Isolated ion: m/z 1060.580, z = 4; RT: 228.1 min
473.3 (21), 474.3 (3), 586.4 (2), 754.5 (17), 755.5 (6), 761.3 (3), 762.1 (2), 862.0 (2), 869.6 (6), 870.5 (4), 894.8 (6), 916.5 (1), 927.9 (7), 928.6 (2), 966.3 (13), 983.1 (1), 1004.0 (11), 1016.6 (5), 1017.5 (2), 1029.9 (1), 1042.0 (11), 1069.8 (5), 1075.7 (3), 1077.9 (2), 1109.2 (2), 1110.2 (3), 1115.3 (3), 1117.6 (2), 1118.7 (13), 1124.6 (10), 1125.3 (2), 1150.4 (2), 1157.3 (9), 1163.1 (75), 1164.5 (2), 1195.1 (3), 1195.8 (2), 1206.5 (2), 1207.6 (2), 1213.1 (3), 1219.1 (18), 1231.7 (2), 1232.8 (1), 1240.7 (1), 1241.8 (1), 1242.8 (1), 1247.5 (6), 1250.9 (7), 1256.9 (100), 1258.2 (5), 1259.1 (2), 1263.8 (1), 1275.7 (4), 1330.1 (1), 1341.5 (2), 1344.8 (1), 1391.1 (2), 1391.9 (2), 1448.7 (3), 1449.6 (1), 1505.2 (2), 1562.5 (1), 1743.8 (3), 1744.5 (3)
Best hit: [TMT6plex]-LVQFQAPHLEEPHVGLESGIGGGVVDLNTFDPALPK[TMT6plex] [0.90]
Modified residues: a TMT 6/10/11-plex tag on the N-terminus and a TMT 6/10/11-plex tag on K36
Share of listed intensity explained: 29%
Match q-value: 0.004
Protein: Oxaloacetate tautomerase Fahd2a, mitochondrial (Fahd2a, B2RYW9)
Location: 29-64
Precursor neutral mass: 4238.291 Da
Residues whose order the peaks leave open: L1-E17, S18-V25, L27-N28, P32-A33, P35-K36
Matched peaks: 473.3 = y2, 754.5 = y5, 966.3 = b26^3, 1118.7 = b30-17^3 or b30-18^3, 1042.0 = b28^3, 1004.0 = b16-18^2 or b27^3, 1124.6 = b30^3, 869.6 = y6, 755.5 = y5 iso1, 1016.6 = y7, 870.5 = y6 iso1, 474.3 = y2 iso1, 586.4 = y3, 1017.5 = y7 iso1, 1117.6 = y8, 1391.1 = b25^2, 1077.9 = b17^2

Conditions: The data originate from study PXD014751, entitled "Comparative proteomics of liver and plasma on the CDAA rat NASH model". Source species: Rattus norvegicus. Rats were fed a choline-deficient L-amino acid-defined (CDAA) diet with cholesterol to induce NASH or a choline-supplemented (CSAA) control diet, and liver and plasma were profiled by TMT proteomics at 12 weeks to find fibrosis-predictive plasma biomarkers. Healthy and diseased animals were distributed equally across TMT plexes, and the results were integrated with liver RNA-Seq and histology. Protein digestion was performed with trypsin. Spectra from Orbitrap Fusion Lumos, fragmentation method CID. Low-resolution MS/MS; allow 0.5 m/z on fragment masses.